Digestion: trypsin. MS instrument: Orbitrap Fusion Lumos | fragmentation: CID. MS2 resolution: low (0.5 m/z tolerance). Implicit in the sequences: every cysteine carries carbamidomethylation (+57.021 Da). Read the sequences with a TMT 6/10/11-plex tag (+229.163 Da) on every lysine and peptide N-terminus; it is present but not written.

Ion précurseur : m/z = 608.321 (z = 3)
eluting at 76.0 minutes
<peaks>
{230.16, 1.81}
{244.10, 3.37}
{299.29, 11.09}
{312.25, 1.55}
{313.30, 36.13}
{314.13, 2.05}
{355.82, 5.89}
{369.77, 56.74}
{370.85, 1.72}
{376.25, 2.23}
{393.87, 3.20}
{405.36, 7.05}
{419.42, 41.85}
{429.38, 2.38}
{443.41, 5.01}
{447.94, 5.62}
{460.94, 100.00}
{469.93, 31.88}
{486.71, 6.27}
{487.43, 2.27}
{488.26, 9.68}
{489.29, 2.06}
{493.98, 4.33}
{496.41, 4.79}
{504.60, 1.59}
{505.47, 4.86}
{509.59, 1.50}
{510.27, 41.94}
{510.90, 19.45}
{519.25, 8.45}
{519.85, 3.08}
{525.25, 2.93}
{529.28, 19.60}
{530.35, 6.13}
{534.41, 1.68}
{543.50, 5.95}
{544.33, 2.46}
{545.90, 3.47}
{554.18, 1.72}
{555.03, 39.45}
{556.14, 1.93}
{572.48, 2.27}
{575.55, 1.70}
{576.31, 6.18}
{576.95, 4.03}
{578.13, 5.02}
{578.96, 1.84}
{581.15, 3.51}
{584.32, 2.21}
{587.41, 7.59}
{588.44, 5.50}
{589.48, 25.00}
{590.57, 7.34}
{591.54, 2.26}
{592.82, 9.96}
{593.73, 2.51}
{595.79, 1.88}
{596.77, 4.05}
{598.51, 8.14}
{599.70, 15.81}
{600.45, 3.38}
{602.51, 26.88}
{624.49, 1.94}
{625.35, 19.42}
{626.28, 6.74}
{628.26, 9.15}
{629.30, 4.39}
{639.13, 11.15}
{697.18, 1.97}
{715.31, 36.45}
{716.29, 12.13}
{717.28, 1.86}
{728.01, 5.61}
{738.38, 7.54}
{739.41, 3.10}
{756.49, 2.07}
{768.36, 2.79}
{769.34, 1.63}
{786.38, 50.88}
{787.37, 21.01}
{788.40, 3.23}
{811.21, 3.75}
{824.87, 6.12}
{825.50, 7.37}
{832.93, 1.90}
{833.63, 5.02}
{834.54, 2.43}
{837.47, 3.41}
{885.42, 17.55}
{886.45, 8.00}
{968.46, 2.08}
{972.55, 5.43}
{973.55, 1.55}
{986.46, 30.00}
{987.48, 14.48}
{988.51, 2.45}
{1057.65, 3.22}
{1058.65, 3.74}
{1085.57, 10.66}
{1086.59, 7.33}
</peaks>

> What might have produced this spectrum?
NSGHIVTVASVCGHR
Chance of being right: 99%

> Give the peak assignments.
y4+ = 529.28; y5+ = 628.26; y6+ = 715.31; y7+ = 786.38; y8+ = 885.42; y8++ = 443.41; y9+ = 986.46; y10+ = 1085.57; y11++ = 599.70; b3+ = 488.26; b4+ = 625.35; b4++ = 313.30; b5+ = 738.38; b5++ = 369.77; b6+ = 837.47; b6++ = 419.42; b7++ = 469.93; b8++ = 519.25; b9++ = 555.03; b10++ = 598.51; b12++ = 728.01; b13++ = 756.49; b7-H2O++ = 460.94; b8-H2O++ = 510.27; b10-H2O++ = 589.48; b11-H2O++ = 639.13; p-H2O+++ = 602.51; b3+ isotope = 489.29; y4+ isotope = 530.35; b4+ isotope = 626.28; y5+ isotope = 629.30; y6+ isotope = 716.29; b5+ isotope = 739.41; y7+ isotope = 787.37; y8+ isotope = 886.45; y9+ isotope = 987.48; y10+ isotope = 1086.59

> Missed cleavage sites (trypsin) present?
The peptide contains none.

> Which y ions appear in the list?
y4, y5, y6, y7, y8, y9, y10 and y11.

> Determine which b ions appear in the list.
b3, b4, b5, b6, b7, b8, b9, b10, b12 and b13.